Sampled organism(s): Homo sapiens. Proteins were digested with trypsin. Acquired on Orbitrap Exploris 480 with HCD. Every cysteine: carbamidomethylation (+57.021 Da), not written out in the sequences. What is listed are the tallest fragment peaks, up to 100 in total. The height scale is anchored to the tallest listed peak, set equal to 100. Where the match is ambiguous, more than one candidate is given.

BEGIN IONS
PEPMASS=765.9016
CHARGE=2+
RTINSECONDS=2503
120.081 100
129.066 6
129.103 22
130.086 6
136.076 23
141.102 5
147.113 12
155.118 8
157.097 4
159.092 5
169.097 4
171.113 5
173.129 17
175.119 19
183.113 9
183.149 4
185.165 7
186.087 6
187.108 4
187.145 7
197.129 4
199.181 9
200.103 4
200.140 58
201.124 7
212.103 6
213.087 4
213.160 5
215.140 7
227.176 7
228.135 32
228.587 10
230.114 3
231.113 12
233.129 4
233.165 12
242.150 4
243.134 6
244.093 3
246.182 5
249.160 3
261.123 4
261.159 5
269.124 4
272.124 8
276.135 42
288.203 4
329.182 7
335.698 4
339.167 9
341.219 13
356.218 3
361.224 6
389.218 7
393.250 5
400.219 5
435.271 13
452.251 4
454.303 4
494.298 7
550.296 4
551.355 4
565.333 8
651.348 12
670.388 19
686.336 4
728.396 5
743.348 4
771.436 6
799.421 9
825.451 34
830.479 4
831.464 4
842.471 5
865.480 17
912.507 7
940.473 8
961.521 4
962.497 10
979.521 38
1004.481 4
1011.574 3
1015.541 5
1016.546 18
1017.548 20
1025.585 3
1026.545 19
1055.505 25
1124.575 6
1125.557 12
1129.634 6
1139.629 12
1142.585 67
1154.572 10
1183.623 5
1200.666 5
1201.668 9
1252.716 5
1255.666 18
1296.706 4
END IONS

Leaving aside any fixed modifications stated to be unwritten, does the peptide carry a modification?
No.

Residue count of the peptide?
13 residues.

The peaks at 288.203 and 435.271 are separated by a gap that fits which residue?
The spacing of 147.068 matches phenylalanine (F), whose residue mass is 147.068.

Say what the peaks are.
y1 +R at 175.12 | y2 +I at 288.20 | y3 +F at 435.27 | y4 +D at 550.30 | y5 +T at 651.35 | y7 +TL at 865.48 | y8 +N at 979.52 | y9 +Y at 1142.59 | y10 +I at 1255.67 | b2 +GA at 129.07 | b3 +F at 276.14 | b4 +I at 389.22 | y8-18 at 961.52 | y8-17 at 962.50 | y9-18 at 1124.58 | y9-17 at 1125.56 | a4 at 361.22 | int. NTL at 329.18 | immonium F at 120.08 | immonium Y at 136.08

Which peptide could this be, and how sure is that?
GAFIYNTLTDFIR (prob. 99%)
Likely also present: NIILEEGKEILVGDVGQTVDDPYATFVK, charge 4, m/z 766.40; its peaks: y1 at 147.11 | b2 at 228.14 | y2 at 246.18 | b3 at 341.22 | y3 at 393.25 | b4 at 454.30 | y4 at 494.30 | y5 at 565.33 | y6 at 728.40 | y7 at 825.45 | y8 at 940.47 | b9 at 1026.55 | y9 at 1055.51 | b10 at 1139.63 | y10 at 1154.57 | b11 at 1252.72